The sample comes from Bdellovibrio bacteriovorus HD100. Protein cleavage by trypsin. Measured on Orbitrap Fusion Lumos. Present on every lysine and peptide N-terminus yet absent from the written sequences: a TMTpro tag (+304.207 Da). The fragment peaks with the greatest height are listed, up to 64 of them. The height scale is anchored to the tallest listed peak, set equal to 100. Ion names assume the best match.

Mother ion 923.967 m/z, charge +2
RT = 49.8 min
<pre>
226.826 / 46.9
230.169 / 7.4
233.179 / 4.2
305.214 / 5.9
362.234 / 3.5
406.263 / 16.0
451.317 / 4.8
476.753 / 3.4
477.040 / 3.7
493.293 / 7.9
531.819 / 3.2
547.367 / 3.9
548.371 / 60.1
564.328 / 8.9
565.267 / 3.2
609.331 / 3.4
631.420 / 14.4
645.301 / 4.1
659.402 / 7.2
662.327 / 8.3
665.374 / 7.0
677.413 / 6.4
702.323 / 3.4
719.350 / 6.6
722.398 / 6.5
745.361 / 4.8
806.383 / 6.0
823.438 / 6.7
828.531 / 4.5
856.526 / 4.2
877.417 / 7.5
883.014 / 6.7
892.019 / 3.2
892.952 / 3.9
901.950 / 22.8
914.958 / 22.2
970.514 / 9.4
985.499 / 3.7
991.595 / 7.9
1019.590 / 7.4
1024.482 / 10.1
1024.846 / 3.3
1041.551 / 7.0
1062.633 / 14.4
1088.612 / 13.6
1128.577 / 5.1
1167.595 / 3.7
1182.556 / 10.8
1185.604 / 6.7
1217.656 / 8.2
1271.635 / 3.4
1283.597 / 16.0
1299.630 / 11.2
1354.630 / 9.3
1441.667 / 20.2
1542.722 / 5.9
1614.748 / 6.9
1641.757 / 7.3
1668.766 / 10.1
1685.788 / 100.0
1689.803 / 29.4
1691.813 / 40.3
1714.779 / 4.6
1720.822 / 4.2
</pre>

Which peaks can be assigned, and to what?
305.214: intact tag | 406.263: b1+ | 493.293: b2+ | 564.328: b3+ | 565.267: y5+ | 645.301: y6-NH3+ | 662.327: y6+ | 665.374: b4+ | 702.323: y7-NH3+ | 719.350: y7+ | 722.398: b5+ | 806.383: y8+ | 823.438: b6+ | 877.417: y9+ | 914.958: precursor-H2O++ | 970.514: b7+ | 1024.482: y10+ | 1041.551: b8+ | 1128.577: b9+ | 1167.595: b10-H2O+ | 1182.556: y12+ | 1185.604: b10+ | 1283.597: y13+ | 1354.630: y14+ | 1441.667: y15+

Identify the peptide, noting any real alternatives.
* TSATGTFASGPGTMTR (prob. 99%)

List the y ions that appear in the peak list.
y5, y6, y7, y8, y9, y10, y12, y13, y14 and y15.

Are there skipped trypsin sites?
None were missed.